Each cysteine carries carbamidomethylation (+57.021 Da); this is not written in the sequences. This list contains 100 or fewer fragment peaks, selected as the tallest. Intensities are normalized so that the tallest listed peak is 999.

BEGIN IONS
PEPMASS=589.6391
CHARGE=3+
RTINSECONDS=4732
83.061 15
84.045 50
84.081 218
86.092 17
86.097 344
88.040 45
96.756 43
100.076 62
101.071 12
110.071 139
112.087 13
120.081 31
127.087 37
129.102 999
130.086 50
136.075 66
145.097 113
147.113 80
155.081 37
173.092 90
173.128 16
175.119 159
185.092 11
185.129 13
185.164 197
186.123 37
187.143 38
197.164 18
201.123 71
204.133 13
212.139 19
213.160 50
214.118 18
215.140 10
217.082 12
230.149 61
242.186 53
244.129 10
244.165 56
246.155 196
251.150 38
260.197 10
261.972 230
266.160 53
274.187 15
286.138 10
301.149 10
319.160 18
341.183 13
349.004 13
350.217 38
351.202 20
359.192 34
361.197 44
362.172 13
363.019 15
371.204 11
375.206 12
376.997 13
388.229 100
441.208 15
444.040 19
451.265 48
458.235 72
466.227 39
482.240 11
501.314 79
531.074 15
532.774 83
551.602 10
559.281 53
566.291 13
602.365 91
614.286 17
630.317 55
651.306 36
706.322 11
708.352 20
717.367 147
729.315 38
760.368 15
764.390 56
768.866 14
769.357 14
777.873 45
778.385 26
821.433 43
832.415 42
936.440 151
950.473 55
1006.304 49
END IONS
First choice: VLHKIDNDDDTINVR
Confidence in the match: 0.99
Other candidates: -
Mods: none | Chemical formula: C74H123N23O27 | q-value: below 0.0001 | Residues whose order the peaks leave open: V1-L2, K4-D8
Interpreted peaks: K-NH3 immonium (84.081) | L/I immonium (86.097) | D immonium (88.040) | H immonium (110.071) | R-NH3 immonium (112.087) | y_1 (175.119) | a_2 (185.164) | b_2 (213.160) | y_2 (274.187) | b_3 (350.217) | y_6 2+ (359.192) | y_3-NH3 (371.204) | y_3 (388.229) | y_4 (501.314) | y_5 (602.365) | y_13-H2O 2+ (768.866) | y_13-NH3 2+ (769.357) | y_13 2+ (777.873) | y_7 (832.415)

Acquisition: Sample organism: Trichoplax sp. H2. Experimental condition: material: whole animals. Proteolysis was carried out with trypsin. Instrument: Q Exactive; fragmentation: HCD.